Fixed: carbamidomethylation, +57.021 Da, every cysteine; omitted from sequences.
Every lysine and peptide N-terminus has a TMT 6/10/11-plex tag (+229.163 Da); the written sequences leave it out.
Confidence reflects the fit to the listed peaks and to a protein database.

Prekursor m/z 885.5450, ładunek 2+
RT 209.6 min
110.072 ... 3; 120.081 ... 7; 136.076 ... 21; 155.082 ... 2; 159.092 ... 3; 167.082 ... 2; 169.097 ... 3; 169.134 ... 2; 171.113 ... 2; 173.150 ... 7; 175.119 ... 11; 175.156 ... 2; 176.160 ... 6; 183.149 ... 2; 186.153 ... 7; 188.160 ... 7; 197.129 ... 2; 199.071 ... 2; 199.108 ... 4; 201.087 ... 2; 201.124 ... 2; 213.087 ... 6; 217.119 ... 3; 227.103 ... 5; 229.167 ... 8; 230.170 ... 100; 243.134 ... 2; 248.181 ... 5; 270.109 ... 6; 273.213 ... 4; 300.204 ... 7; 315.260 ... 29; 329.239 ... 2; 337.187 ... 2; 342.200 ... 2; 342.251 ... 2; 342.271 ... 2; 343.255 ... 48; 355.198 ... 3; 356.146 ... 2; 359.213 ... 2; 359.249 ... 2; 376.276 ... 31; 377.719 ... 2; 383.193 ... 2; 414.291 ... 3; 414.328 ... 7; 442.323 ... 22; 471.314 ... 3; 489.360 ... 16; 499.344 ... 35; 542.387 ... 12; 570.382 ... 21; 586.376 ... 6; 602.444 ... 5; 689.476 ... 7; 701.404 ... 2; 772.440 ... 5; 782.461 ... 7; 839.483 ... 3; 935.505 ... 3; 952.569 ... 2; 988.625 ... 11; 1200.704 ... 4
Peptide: LVGAPDGLESILK
Reliability: 99%
Molecular formula: C75[13C]8H142N16[15N]2O23 | Precursor error: +2.8 ppm | Bonds covered: 11 of 12 | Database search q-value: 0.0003 | Source protein: Uncharacterized protein (EMIHUDRAFT_432871, R1BI89) | Residues: 118-130 | Stretches of unproven order: P5-D6
Labelled peaks:
intact tag: 230.170
b1: 343.255
b3: 499.344
y1: 376.276
a1: 315.260
b2: 442.323
b4: 570.382
y2: 489.360
a4: 542.387
y7: 988.625
y4: 689.476
a2: 414.328
b6: 782.461
int. PD: 213.087
int. PDG: 270.109
y3: 602.444
y9: 1200.704
b7: 839.483
int. AP: 169.097
int. LE: 243.134
int. PDGL: 383.193
int. GL: 171.113
b8: 952.569
y1-NH3: 359.249
int. SI: 201.124

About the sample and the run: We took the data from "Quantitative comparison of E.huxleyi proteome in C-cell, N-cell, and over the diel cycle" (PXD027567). The sample analysed here came from Emiliania huxleyi. The proteins had been digested by trypsin. MS instrument: Q Exactive HF | fragmentation: HCD.